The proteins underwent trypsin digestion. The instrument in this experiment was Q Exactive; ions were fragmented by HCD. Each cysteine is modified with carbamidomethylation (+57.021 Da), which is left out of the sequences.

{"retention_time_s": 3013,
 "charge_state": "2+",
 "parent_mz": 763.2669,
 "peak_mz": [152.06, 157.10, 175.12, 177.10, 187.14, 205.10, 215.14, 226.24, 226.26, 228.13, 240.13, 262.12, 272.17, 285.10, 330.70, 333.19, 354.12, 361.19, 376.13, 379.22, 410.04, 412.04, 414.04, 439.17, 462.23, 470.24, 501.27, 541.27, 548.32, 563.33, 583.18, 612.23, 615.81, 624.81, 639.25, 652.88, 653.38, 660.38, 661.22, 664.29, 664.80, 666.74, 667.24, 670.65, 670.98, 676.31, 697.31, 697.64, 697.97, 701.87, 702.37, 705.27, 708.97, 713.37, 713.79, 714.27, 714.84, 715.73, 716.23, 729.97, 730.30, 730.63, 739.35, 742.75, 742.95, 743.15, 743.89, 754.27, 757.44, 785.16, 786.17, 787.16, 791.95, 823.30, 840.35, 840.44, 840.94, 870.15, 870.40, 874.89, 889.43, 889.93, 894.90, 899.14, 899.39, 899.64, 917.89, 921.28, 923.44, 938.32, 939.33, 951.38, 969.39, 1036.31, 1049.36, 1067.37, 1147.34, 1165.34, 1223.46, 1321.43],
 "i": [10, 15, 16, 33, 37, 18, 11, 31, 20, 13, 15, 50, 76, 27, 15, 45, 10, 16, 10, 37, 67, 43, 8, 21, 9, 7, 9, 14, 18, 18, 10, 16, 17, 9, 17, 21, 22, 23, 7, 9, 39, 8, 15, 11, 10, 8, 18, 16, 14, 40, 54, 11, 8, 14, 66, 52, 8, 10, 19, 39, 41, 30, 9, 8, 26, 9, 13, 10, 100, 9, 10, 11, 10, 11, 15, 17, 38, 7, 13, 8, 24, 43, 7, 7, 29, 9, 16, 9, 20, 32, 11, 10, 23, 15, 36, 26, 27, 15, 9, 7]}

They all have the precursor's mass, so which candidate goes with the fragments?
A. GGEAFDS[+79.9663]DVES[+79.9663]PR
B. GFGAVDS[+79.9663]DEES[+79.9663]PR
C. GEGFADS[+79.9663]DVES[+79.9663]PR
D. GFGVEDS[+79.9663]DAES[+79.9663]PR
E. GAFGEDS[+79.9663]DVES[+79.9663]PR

Choose D, GFGVEDS[+79.9663]DAES[+79.9663]PR. Series b and y, matched ions: 3 for A, 7 for B, 3 for C, 14 for D and 3 for E.

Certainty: 99%
Fragment assignments: y1 (175.12), y2 (272.17), y3 (439.17), y5 (639.25), y6 (754.27), y7 (921.28), y8 (1036.31), y9 (1165.34), y9++ (583.18), y11 (1321.43), y11++ (661.22), b2 (205.10), b3 (262.12), b4 (361.19), y4-H3PO4 (470.24), y5-H3PO4 (541.27), y7-H3PO4 (823.30), y8-H3PO4 (938.32), y9-H3PO4 (1067.37), y9-H2O (1147.34), y11-H3PO4 (1223.46), y11-H3PO4++ (612.23), a2 (177.10), a4 (333.19), prec-H3PO4++ (714.27)